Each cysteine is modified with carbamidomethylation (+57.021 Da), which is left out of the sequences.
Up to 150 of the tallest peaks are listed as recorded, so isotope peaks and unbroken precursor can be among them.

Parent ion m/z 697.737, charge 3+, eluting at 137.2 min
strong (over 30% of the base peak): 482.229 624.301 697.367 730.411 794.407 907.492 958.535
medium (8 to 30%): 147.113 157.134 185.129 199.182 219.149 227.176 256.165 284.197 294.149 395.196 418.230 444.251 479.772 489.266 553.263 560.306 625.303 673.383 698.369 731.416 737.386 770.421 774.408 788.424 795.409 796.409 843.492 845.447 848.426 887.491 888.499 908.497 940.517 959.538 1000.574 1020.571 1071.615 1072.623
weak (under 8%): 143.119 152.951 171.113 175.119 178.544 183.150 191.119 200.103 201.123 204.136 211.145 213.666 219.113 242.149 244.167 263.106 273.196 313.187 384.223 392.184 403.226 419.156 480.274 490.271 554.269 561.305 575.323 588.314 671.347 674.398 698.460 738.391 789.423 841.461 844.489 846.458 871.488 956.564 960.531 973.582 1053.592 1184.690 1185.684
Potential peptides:
1. IAAQGFTVVAILLGLAASTM[Oxidation]K (0.99)
Matched intensity: 78%
Backbone bonds with an ion: 17 of 20
Measured neutral mass: 2090.189 Da
Fragment assignments: y1 147.113; y2 294.149; y3 395.196; y4 482.229; y5 553.263; y6 624.301; y7 737.386; y8 794.407; y9 907.492; y10 1020.571; b2 185.129; b3 256.165; b4 384.223; b6 588.314; b8 788.424; b9 887.491; b10 958.535; b11 1071.615; b12 1184.690; y4-CH4SO 418.230; y5-CH4SO 489.266; y6-CH4SO 560.306; y7-CH4SO 673.383; y8-CH4SO 730.411; y9-CH4SO 843.492; b7-H2O 671.347; b8-H2O 770.421; b10-H2O 940.517; a2 157.134; int VA-CO 143.119; int VA 171.113; int IL-CO 199.182; int AQ 200.103; int TV 201.123; int IL 227.176; int GLA 242.149; int VAI 284.197; int GLAA 313.187; y5-CH4SO isotope 490.271; y5 isotope 554.269; y6-CH4SO isotope 561.305; y6 isotope 625.303; y8-CH4SO isotope 731.416; y7 isotope 738.391; b8 isotope 789.423; y8 isotope 795.409; y8 2nd isotope 796.409; y9-CH4SO isotope 844.489; b9 isotope 888.499; y9 isotope 908.497; b10 isotope 959.538; b11 isotope 1072.623; b12 isotope 1185.684

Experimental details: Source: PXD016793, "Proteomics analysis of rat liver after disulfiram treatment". Taxon: Rattus norvegicus. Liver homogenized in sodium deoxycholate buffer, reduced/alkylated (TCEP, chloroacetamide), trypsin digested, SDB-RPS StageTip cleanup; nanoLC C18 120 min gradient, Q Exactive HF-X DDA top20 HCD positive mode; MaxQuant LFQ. The sample: strain: Sprague-Dawley; material: liver; treatment: none (standard diet alone); dose: 0 mg/kg body weight; medium: standard diet; time: 12 weeks. The sample was digested using trypsin. Fragmentation was done with HCD.